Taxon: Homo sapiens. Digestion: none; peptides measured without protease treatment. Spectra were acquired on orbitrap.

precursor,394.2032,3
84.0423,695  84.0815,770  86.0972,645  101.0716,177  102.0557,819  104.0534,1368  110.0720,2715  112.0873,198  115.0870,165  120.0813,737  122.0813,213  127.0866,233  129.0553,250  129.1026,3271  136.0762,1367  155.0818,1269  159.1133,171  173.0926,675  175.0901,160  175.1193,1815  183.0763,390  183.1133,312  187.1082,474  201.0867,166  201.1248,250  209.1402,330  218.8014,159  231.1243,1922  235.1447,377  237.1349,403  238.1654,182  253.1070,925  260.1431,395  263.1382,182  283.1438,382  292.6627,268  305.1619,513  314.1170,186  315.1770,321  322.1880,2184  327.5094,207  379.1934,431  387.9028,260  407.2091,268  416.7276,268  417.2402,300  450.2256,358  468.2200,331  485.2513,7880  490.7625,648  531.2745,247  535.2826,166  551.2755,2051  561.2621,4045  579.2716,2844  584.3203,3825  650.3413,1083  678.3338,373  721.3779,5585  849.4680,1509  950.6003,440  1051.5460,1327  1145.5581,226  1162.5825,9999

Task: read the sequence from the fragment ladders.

A neutral mass of 1179.588 Da follows from the precursor at m/z 394.2032 with charge 3+.

y-ion ladder, read starting at the C-terminus, from H2O plus a proton (19.018):
y1 175.1193: +156.1015 = R
y2 322.1880: +147.0687 = F
y3 485.2513: +163.0633 = Y
y4 584.3203: +99.0690 = V
y5 721.3779: +137.0576 = H
y6 849.4680: +128.0901 = K
y8 1051.5460: +202.0780 = a gap consistent with A + M, or C + V, or D + S, or T + T
Step from the last y ion to MH+: 129.05 = E

Together the steps give E[202.0780 Da]KHVYFR, with each open stretch written as its mass.

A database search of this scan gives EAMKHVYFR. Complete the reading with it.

The gap of 202.0780 is AM, calculated 202.078.
Peptide mass: 1179.586 Da (calculated).

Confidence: confident, 99%
Interpreted peaks:
175.1193 → y1
322.1880 → y2
485.2513 → y3
584.3203 → y4
292.6627 → y4 2+
721.3779 → y5
849.4680 → y6
490.7625 → y7 2+
327.5094 → y7 3+
1051.5460 → y8
201.0867 → b2
305.1619 → y2-NH3
468.2200 → y3-NH3
416.7276 → y6-NH3 2+
183.0763 → b2-H2O
314.1170 → b3-H2O
579.2716 → b5-H2O
678.3338 → b6-H2O
102.0557 → a1
173.0926 → a2
209.1402 → int HV-CO
235.1447 → int VY-CO
237.1349 → int HV
260.1431 → int MK
263.1382 → int VY
84.0815 → Imm-K-NH3
104.0534 → Imm-M
110.0720 → Imm-H
112.0873 → Imm-R-NH3
120.0813 → Imm-F
136.0762 → Imm-Y